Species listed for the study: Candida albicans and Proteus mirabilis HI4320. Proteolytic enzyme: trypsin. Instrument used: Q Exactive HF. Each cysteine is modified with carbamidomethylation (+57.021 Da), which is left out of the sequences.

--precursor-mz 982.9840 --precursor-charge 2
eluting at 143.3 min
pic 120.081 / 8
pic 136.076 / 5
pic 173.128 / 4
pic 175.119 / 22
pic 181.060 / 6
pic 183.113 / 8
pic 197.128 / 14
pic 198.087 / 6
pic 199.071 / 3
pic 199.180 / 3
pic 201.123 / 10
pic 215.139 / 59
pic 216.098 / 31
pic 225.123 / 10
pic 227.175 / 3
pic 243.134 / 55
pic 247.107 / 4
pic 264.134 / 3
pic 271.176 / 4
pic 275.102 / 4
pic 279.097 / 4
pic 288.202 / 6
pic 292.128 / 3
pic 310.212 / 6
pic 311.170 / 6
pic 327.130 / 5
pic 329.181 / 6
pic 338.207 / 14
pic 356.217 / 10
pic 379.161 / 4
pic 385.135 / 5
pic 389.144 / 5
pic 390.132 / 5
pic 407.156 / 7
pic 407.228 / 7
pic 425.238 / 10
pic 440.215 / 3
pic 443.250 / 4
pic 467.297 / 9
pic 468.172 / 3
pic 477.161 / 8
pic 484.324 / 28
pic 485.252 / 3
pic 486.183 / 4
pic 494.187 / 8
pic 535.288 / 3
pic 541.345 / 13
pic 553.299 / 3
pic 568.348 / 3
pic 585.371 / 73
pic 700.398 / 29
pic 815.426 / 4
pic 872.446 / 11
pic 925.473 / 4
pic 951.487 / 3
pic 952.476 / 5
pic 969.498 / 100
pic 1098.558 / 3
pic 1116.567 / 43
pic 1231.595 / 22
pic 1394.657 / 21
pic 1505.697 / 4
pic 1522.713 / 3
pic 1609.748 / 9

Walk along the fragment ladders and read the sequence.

Neutral mass 1963.953 Da (precursor m/z 982.9840, 2+).

From the C-terminus, the y series, with water plus one proton (19.018) as its origin:
y1 175.119: +156.101 = R
y2 288.202: +113.083 = L/I
y4 484.324: +196.122 = possibly P + V
y5 585.371: +101.047 = T
y6 700.398: +115.027 = D
y7 815.426: +115.028 = D
y8 872.446: +57.020 = G
y9 969.498: +97.052 = P
y10 1116.567: +147.069 = F
y11 1231.595: +115.028 = D
y12 1394.657: +163.062 = Y
y13 1522.713: +128.056 = Q
y14 1609.748: +87.035 = S
From: last y ion; to: whole peptide (MH+); difference: 355.21 = residues left unassigned

b series, read from the N-terminus, starting from a proton (1.007):
b2 243.134: +242.127 = possibly E + L/I, or K + N
b3 356.217: +113.083 = L/I
b4 443.250: +87.033 = S

That gives [242.127 Da]LSQYDFPGDDT[196.122 Da]LR; these steps do not settle the rest. L = Leu or Ile.

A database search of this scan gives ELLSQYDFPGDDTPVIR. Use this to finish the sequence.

242.127 = EL (calculated 242.127)
196.122 = PV (calculated 196.121)
Whole peptide: calculated 1963.953 Da, measured 1963.953.

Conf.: 0.99
Annotated peaks:
969.50 y9
585.37 y5
215.14 a2
243.13 b2
1116.57 y10
216.10 internal-SQ
700.40 y6
484.32 y4
1231.60 y11
175.12 y1
1394.66 y12
338.21 b3-H2O
197.13 internal-PV
872.45 y8
356.22 b3
201.12 internal-LS
225.12 b2-H2O
425.24 b4-H2O
467.30 y4-NH3
1609.75 y14
120.08 immonium F
494.19 internal-SQYD
183.11 internal-LS-H2O
407.16 internal-QYD
311.17 internal-LSQ-H2O
329.18 internal-LSQ
310.21 internal-PVI
198.09 internal-SQ-H2O
288.20 y2
136.08 immonium Y
952.48 y9-NH3
385.14 internal-PGDD
379.16 internal-SQY
486.18 internal-PGDDT
815.43 y7
173.13 internal-LS-CO
271.18 y2-NH3
279.10 internal-YD
443.25 b4
1505.70 y13-NH3
485.25 y9^2+
1098.56 y10-H2O
292.13 internal-QY
951.49 y9-H2O
199.18 internal-LL-CO
227.18 internal-LL
1522.71 y13
264.13 internal-QY-CO
553.30 b5-H2O
568.35 y5-NH3